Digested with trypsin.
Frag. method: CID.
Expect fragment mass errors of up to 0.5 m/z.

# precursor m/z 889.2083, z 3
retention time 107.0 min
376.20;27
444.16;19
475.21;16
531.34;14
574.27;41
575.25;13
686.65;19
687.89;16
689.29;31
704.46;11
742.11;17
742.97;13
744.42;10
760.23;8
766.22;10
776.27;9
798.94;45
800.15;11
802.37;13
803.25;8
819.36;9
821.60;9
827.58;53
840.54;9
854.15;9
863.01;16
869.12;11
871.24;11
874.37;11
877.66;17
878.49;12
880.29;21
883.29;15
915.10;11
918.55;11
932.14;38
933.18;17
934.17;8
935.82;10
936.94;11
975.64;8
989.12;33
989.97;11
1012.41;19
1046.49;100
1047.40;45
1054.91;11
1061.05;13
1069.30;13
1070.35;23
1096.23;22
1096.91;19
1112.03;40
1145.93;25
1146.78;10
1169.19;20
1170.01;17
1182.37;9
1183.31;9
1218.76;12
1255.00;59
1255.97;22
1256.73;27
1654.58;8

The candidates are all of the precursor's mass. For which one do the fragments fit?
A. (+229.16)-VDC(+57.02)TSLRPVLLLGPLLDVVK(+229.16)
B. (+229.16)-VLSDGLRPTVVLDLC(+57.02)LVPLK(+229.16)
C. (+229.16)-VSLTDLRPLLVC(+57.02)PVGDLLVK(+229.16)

(+229.16)-VDC(+57.02)TSLRPVLLLGPLLDVVK(+229.16) (A).

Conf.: very high
Assignments: 376.20 y1; 475.21 y2; 574.27 y3; 689.29 y4; 802.37 y5; 1012.41 y7; 1112.03 y18++; 1169.19 y19++; 444.16 b2; 531.34 b7++; 798.94 b12++; 827.58 b13++; 932.14 b15++; 989.12 b16++; 1046.49 b17++; 1096.23 b18++; 1145.93 b19++; 883.29 parent-H2O+++; 575.25 y3 M+1; 803.25 y5 M+1